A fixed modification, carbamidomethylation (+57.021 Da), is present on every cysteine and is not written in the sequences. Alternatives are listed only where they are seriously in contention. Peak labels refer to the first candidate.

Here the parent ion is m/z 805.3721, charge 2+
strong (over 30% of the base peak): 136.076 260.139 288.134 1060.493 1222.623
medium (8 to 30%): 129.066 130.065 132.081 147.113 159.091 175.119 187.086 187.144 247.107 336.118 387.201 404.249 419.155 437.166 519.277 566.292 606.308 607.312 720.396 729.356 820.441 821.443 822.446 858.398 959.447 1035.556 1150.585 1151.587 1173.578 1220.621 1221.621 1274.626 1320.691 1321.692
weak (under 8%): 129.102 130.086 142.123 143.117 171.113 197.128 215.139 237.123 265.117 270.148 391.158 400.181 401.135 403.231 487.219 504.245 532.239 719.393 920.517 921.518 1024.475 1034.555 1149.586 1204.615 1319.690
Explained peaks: 136.076: imm(Y) | 175.119: y1 | 336.118: b3 | 403.231: y3 | 419.155: b4-H2O | 437.166: b4 | 532.239: b5-H2O | 566.292: y4 | 729.356: y5 | 858.398: y6 | 959.447: y7 | 1060.493: y8 | 1173.578: y9 | 1274.626: y10
Suggested sequence: GDYTLTTEYYIDR (confidence 0.99)
Modifications: none
Molecular formula: C72H104N16O26
Monoisotopic mass: 1608.7308 Da
Mass error: -0.7 ppm
Intensity explained: 28%
Measured neutral mass: 1608.730 Da

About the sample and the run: Species sampled: Segatella baroniae B14. Prevotella bryantii B14 was grown anaerobically with or without monensin (ethanol vehicle control) and sampled over 72 h for label-free proteomics. The design compares monensin-treated and control cultures across time points, with triplicate cultures. The sample: strain: B14; material: cells; medium: M2-B. Cleavage enzyme: trypsin. Fragmentation: HCD; instrument: Q Exactive HF.